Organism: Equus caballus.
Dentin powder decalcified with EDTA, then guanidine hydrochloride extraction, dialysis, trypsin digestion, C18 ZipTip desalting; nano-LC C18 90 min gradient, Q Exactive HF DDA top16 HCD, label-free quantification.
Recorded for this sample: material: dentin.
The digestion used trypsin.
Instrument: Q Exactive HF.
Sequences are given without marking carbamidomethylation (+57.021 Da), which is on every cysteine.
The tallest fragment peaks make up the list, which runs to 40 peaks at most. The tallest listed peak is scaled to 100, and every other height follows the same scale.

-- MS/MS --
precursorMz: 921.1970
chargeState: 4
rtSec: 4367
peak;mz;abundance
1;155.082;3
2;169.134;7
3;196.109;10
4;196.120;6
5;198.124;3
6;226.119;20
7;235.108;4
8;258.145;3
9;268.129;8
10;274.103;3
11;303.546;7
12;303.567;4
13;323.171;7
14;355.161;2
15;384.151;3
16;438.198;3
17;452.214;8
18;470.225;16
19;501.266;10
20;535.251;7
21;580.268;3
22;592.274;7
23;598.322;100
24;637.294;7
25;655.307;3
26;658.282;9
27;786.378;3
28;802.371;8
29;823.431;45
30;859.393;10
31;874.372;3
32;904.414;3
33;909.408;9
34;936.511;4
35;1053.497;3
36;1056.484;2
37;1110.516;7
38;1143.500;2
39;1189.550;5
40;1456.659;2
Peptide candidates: {"TGDAGPVGPP(ox)GPP(ox)GP(ox)PGPPGPPSGGFDFSFLPQPPQEK": 0.25, "other": 0.75}
Peak annotations: 155.082 -> internal-GP; 198.124 -> internal-PQ-CO; 226.119 -> internal-PQ; 235.108 -> internal-FS; 258.145 -> y2-H2O; 268.129 -> internal-GPP(ox); 274.103 -> b3; 323.171 -> internal-PQP; 355.161 -> internal-PQE; 384.151 -> b5-H2O; 438.198 -> internal-P(ox)GPP(ox)G; 452.214 -> internal-PPQE; 501.266 -> y4; 535.251 -> internal-PP(ox)GPP(ox)G; 580.268 -> b7-H2O; 598.322 -> y5; 637.294 -> b8-H2O; 655.307 -> b8; 823.431 -> y7; 904.414 -> b11-H2O; 936.511 -> y8; 1189.550 -> b14; 1456.659 -> b17